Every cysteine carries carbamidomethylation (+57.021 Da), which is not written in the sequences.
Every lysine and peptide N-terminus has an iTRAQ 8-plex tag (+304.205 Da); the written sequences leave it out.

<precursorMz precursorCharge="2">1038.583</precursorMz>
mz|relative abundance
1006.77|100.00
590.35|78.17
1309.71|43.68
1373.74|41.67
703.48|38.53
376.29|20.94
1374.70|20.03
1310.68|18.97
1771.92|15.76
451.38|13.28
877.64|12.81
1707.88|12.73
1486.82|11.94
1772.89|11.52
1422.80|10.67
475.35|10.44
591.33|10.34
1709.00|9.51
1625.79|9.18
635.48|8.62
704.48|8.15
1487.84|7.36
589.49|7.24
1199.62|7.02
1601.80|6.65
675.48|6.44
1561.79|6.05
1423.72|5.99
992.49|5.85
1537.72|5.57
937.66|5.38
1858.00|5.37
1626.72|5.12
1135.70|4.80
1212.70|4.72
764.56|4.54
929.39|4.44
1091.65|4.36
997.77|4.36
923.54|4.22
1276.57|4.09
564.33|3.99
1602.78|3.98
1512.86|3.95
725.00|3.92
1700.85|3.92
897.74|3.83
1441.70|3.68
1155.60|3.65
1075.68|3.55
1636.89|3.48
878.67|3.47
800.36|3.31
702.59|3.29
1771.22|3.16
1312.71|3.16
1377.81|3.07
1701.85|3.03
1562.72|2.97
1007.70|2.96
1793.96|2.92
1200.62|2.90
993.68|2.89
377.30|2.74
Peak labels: [(451.38, "y1 +K"), (564.33, "y2 +L"), (635.48, "y3 +A"), (764.56, "y4 +E"), (877.64, "y5 +I"), (992.49, "y6 +D"), (1276.57, "y8 +HM(ox)"), (1373.74, "y9 +P"), (1486.82, "y10 +I"), (1601.80, "y11 +D"), (1700.85, "y12 +V"), (376.29, "b1 +A"), (475.35, "b2 +V"), (590.35, "b3 +D"), (703.48, "b4 +I"), (800.36, "b5 +P"), (937.66, "b6 +H"), (1199.62, "b8 +M(ox)D"), (1312.71, "b9 +I"), (1441.70, "b10 +E"), (1512.86, "b11 +A"), (1625.79, "b12 +L"), (675.48, "a4"), (377.30, "b1 isotope"), (591.33, "b3 isotope"), (704.48, "b4 isotope"), (878.67, "y5 isotope"), (993.68, "y6 isotope"), (1200.62, "b8 isotope"), (1374.70, "y9 isotope"), (1487.84, "y10 isotope"), (1602.78, "y11 isotope"), (1626.72, "b12 isotope"), (1701.85, "y12 isotope")]
Peptide matches:
  AVDIPHM(ox)DIEALK (very strong, 99%)
Elemental formula: C78[13C]14H154N22[15N]2O27S | Intensity explained: 54% | Bond coverage: 12 of 12

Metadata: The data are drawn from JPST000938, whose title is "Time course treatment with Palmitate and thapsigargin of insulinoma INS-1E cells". The sample originates from Rattus rattus. Experimental condition: material: INS-1E insulinoma cells; strain: INS-1E. Enzymatic digestion was performed using trypsin. Instrument: LTQ Orbitrap Velos, CID. Expect fragment mass errors of up to 0.5 m/z.